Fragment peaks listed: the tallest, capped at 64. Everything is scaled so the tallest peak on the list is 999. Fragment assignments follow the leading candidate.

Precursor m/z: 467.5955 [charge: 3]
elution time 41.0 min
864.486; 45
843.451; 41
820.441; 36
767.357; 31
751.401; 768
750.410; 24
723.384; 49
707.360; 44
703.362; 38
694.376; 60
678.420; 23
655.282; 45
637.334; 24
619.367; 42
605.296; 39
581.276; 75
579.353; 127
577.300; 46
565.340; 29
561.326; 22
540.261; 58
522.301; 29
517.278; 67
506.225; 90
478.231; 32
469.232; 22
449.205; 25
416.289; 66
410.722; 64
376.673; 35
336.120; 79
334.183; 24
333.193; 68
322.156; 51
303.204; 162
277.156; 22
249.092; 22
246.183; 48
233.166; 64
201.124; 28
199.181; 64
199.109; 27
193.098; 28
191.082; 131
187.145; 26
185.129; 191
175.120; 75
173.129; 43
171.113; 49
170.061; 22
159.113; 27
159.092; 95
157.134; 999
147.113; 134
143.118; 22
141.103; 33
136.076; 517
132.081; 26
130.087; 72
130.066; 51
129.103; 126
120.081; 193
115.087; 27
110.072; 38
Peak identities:
m/z 110.072: immonium H
m/z 120.081: immonium F
m/z 175.120: y1
m/z 233.166: a2
m/z 619.367: y5
m/z 843.451: y7
Potential peptides:
1. IFPTVSHSILMR	fairly high
Modified residues: none
Molecular formula: C64H105N17O16S
Matched intensity: 8%
Bond coverage: 3 of 11
Measured neutral mass: 1399.765 Da
Order not fixed by the main ion series: I1-V5, S6-H7, S8-M11
Another precursor seems to contribute: ALGDYLGVK, charge 2, m/z 468.26; its peaks: y1 147.113, b2 185.129, y2 246.183, y3 303.204, y4 416.289, y5 579.353, y6 694.376, y7 751.401, y8 864.486

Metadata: Protein cleavage by trypsin. Note that fragmentation was by HCD.